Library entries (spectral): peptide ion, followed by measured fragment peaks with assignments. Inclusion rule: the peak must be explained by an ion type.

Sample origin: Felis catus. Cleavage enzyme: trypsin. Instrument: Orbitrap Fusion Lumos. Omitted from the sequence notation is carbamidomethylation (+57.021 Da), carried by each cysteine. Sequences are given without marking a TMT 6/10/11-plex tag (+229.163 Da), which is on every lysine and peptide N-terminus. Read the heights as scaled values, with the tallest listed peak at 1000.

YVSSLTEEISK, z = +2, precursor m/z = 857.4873
230.170,1000 whole tag
365.238,217 a1+
376.276,258 y1+
393.233,556 b1+
463.307,296 y2+
492.301,345 b2+
576.391,205 y3+
579.333,225 b3+
638.369,53 a4+
648.352,87 b4-H2O+
666.365,226 b4+
705.433,177 y4+
751.454,44 a5+
761.436,61 b5-H2O+
779.447,194 b5+
834.474,173 y5+
848.481,267 p-H2O++
880.495,163 b6+
935.523,292 y6+
991.526,61 b7-H2O+
1009.538,163 b7+
1048.605,119 y7+
1110.585,35 a8+
1135.635,173 y8+
1138.579,441 b8+
1204.653,47 y9-H2O+
1222.668,380 y9+
1251.667,198 b9+
1321.738,256 y10+
1338.694,114 b10+
Confidence: 0.99